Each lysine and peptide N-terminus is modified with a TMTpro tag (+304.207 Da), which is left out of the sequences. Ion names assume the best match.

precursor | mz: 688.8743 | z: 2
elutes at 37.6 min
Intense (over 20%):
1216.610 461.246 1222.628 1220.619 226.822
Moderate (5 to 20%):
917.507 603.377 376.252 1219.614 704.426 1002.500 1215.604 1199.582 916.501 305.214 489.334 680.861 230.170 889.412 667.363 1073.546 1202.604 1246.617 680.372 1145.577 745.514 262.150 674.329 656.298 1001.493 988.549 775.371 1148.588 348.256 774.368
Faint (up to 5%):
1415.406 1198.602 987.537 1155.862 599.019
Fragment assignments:
262.150	y2
461.246	y4
774.368	y7
1001.493	y9
376.252	b1
489.334	b2
603.377	b3
704.426	b4
916.501	b6
987.537	b7
656.298	y6-NH3
348.256	a1
680.372	precursor-NH3^2+
305.214	whole tag
Possible identities:
1. ALNTPDAQSR (prob. 99%)
PTMs: only the fixed ones; Formula: C51[13C]7H98N16[15N]2O20; Theoretical neutral mass: 1375.7380 Da; Bond coverage: 7 of 9; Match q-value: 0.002; Protein match: Divalent cation tolerance protein (cutA, Q6MP83); Precursor neutral mass: 1375.734 Da; Order not fixed by the main ion series: P5-D6, S9-R10

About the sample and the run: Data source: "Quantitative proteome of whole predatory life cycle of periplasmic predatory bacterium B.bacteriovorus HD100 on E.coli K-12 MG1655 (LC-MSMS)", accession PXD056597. organism=Bdellovibrio bacteriovorus HD100. Recorded for this sample: strain: HD100 and K-12 MG1655; material: cell pellet; genotype: wild type; medium: Ca/HEPES buffer. The sample was digested using trypsin. Analysis was carried out on Orbitrap Fusion Lumos.